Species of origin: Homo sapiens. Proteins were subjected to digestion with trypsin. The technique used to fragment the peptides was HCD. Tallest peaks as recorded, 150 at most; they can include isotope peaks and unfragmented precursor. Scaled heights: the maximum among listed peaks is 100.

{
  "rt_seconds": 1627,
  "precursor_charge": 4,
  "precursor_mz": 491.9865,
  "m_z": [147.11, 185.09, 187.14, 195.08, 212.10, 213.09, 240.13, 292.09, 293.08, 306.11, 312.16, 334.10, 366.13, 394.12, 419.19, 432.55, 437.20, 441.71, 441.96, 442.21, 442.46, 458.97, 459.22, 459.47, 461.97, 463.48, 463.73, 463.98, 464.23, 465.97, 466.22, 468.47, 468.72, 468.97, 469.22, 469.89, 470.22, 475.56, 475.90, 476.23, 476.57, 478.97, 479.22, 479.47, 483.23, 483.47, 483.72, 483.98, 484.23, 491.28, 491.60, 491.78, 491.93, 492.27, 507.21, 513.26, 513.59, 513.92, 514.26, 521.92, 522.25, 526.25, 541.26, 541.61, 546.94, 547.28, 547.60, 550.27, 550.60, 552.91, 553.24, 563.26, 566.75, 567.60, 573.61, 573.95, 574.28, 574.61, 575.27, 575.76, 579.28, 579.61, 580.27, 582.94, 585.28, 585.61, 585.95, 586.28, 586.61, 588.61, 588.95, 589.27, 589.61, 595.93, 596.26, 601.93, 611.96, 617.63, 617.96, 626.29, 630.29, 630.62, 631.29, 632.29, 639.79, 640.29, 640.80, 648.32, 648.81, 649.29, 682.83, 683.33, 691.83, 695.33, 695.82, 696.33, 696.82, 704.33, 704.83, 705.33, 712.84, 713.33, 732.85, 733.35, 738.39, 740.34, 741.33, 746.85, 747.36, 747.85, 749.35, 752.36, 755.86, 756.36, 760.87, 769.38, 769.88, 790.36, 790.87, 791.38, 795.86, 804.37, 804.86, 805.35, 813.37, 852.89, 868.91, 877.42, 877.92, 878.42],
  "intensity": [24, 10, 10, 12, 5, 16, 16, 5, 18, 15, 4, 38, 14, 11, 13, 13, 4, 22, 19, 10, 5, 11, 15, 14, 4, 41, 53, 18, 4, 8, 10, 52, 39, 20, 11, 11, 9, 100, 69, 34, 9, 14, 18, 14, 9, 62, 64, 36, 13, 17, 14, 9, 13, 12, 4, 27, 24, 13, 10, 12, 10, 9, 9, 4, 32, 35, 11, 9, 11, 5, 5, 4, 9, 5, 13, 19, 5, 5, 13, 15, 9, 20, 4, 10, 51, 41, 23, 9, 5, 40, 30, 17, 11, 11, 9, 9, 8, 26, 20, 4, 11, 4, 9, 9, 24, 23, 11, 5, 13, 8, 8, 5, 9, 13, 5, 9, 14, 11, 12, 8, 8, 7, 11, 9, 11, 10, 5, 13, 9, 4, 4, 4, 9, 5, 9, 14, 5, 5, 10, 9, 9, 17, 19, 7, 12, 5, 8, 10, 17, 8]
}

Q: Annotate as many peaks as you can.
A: 147.11 is y1, 648.32 is y10²⁺, 432.55 is y10³⁺, 712.84 is y11²⁺, 475.56 is y11³⁺, 769.38 is y12²⁺, 513.26 is y12³⁺, 546.94 is y13³⁺, 877.42 is y14²⁺, 585.28 is y14³⁺, 617.63 is y15³⁺, 463.48 is y15⁴⁺, 212.10 is b2, 541.26 is b5, 704.33 is y11-NH3²⁺, 760.87 is y12-NH3²⁺, 868.91 is y14-NH3²⁺, 195.08 is b2-NH3, 463.73 is y15⁴⁺ 13C, 463.98 is y15⁴⁺ 13C2, 475.90 is y11³⁺ 13C, 476.23 is y11³⁺ 13C2, 476.57 is y11³⁺ 13C3, 513.59 is y12³⁺ 13C, 513.92 is y12³⁺ 13C2, 514.26 is y12³⁺ 13C3, 547.28 is y13³⁺ 13C, 547.60 is y13³⁺ 13C2, 585.61 is y14³⁺ 13C, 585.95 is y14³⁺ 13C2, 586.28 is y14³⁺ 13C3, 617.96 is y15³⁺ 13C, 704.83 is y11-NH3²⁺ 13C, 705.33 is y11-NH3²⁺ 13C2, 769.88 is y12²⁺ 13C, 877.92 is y14²⁺ 13C, 878.42 is y14²⁺ 13C2

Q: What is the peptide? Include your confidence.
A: NPDTIEQC(+57.02)RREGFSQK
Conf.: probable, 95%
Other candidates: none close